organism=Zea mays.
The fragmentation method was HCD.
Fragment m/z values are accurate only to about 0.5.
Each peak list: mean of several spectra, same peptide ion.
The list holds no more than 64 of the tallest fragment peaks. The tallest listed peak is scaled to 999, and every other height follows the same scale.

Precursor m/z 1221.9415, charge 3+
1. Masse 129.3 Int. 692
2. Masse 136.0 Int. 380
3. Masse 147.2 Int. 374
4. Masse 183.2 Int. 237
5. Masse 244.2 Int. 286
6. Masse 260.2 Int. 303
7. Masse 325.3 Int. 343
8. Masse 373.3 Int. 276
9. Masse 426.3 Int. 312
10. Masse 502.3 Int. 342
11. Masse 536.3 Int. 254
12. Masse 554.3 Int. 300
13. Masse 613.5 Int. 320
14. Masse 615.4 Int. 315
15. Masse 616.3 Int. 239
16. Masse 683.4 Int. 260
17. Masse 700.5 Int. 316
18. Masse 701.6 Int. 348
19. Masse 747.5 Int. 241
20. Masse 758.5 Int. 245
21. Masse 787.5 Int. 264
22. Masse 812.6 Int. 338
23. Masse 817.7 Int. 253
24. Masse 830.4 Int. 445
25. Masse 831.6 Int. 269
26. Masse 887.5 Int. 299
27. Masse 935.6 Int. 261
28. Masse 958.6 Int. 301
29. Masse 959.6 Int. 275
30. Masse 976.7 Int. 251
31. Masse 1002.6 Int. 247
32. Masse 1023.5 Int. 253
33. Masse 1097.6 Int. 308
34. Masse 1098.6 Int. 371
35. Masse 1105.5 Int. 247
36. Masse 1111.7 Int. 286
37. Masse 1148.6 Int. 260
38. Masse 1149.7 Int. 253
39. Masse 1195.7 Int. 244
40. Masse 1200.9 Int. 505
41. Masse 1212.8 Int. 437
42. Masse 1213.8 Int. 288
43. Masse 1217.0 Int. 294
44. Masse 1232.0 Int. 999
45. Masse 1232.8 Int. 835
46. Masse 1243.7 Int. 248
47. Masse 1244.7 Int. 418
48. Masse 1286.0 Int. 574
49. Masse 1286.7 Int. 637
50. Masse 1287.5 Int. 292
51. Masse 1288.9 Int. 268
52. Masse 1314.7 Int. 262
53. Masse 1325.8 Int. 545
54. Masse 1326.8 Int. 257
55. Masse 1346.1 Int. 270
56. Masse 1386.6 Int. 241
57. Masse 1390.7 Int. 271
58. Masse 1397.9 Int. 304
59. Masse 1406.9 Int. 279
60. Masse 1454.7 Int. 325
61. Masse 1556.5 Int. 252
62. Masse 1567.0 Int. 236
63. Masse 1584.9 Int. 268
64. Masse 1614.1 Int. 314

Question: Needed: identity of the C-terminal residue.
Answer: K, that is, lysine.

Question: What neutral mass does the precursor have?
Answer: The value is 3662.803 Da, the product of (m/z − 1.00728) and 3.

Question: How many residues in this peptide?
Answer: It has 34 residues.

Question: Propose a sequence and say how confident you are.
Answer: TPGGIQFEGPGSDAKPITLTIENQDYM[Oxidation]GDIEILK [99%]

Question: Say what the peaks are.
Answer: 136.0 immonium Y, 147.2 y1, 260.2 y2, 373.3 y3, 426.3 b5, 502.3 y4, 536.3 b6-H2O, 554.3 b6, 615.4 y5, 683.4 b7-H2O, 787.5 y7, 830.4 b8, 831.6 b8 isotope, 887.5 b9, 1023.5 b11-H2O, 1097.6 y9, 1105.5 b22++, 1111.7 y19++, 1195.7 y10-NH3, 1212.8 y10, 1213.8 y10 isotope, 1243.7 b13, 1314.7 b14, 1454.7 y12

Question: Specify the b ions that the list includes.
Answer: b5, b6, b8, b9, b13, b14 and b22.